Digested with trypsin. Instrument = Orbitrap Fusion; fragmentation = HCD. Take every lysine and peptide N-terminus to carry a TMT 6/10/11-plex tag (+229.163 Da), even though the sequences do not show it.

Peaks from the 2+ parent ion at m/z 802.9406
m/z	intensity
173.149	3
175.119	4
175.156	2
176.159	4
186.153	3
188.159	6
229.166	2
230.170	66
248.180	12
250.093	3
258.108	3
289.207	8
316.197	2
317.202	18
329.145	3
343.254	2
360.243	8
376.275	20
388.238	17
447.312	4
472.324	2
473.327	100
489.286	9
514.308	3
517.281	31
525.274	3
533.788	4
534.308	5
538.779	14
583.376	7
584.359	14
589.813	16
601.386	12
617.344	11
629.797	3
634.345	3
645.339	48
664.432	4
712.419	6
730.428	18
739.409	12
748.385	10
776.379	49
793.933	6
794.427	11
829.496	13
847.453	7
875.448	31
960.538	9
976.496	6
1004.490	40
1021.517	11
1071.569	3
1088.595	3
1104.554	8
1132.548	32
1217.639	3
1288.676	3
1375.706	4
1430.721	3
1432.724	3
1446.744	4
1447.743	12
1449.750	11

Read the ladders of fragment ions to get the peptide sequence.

The 2+ precursor at m/z 802.9406 corresponds to a neutral mass of 1603.867 Da.

Start at 19.018 (water plus a proton) and follow the y series from the C-terminus:
y1 376.275: +357.257 = K(+229.16)
y2 473.327: +97.052 = P
y3 601.386: +128.059 = Q
y4 730.428: +129.042 = E
y5 829.496: +99.068 = V
y6 960.538: +131.042 = M
y7 1088.595: +128.057 = Q
y8 1217.639: +129.044 = E
y9 1288.676: +71.037 = A
MH+ - last y ion: 316.20 = S with the terminal +229.16

The b ladder begins at 1.007 (a proton) and is read from the N-terminus:
b1 317.202: +316.195 = S with the terminal +229.16
b2 388.238: +71.036 = A
b3 517.281: +129.043 = E
b4 645.339: +128.058 = Q
b5 776.379: +131.040 = M
b6 875.448: +99.069 = V
b7 1004.490: +129.042 = E
b8 1132.548: +128.058 = Q
Remaining mass between the last b ion and MH+ - H2O: 454.32 = a gap, perhaps K(+229.16) + P

Answer: the peptide is SAEQMVEQPK, with calculated mass 1603.865 Da.

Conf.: confident, 99%
Fragment ions: intact tag = 230.17, internal EQ = 258.11, a1 = 289.21, b1 = 317.20, internal AEQ = 329.15, a2 = 360.24, y1 = 376.28, b2 = 388.24, y2 = 473.33, a3 = 489.29, b3 = 517.28, y3-H2O = 583.38, y3-NH3 = 584.36, y3 = 601.39, a4 = 617.34, b4 = 645.34, y4-H2O = 712.42, y4 = 730.43, a5 = 748.39, b5 = 776.38, precursor-H2O(2+) = 793.93, precursor-NH3(2+) = 794.43, y5 = 829.50, a6 = 847.45, b6 = 875.45, y6 = 960.54, a7 = 976.50, b7 = 1004.49, y7-NH3 = 1071.57, y7 = 1088.60, a8 = 1104.55, b8 = 1132.55, y8 = 1217.64, y9 = 1288.68